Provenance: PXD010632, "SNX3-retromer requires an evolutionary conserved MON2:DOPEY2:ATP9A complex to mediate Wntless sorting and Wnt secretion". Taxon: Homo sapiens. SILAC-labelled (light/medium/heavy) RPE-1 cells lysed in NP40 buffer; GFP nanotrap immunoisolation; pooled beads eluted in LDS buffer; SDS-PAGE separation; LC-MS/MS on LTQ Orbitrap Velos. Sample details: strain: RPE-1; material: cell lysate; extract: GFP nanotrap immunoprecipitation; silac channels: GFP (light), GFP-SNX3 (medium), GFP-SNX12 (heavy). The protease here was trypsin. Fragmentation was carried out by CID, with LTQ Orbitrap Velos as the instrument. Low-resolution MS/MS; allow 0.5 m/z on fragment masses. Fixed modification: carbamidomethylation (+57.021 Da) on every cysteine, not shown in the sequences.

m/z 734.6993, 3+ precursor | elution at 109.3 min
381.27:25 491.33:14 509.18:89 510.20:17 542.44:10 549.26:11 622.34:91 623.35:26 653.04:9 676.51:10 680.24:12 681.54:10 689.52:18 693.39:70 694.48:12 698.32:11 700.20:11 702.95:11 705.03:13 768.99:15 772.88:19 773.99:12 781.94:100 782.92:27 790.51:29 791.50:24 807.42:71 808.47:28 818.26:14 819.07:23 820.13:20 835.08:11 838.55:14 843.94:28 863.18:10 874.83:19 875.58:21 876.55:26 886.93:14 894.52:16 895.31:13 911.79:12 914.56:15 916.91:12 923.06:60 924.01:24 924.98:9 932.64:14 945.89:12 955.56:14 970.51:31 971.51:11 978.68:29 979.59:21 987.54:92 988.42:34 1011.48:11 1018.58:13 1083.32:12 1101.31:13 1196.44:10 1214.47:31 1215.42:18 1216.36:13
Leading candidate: EVEGTSYHESLYNALQSLR[+6.0201], 99%
PTMs: a heavy SILAC label on R19
Calculated mass: 2201.0696 Da
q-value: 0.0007
Species: Homo sapiens
What each peak is:
y3: 381.27
y4: 509.18
y5: 622.34
y6: 693.39
y7: 807.42
y8: 970.51
y9++: 542.44
y14++: 843.94
y15++: 894.52
y16++: 923.06
y17++: 987.54
b12++: 698.32
b18++: 1011.48
b11-H2O: 1214.47
b14-H2O++: 781.94
b17-H2O++: 945.89
y4 iso1: 510.20
y5 iso1: 623.35
y6 iso1: 694.48
y7 iso1: 808.47
y8 iso1: 971.51
b11-H2O iso1: 1215.42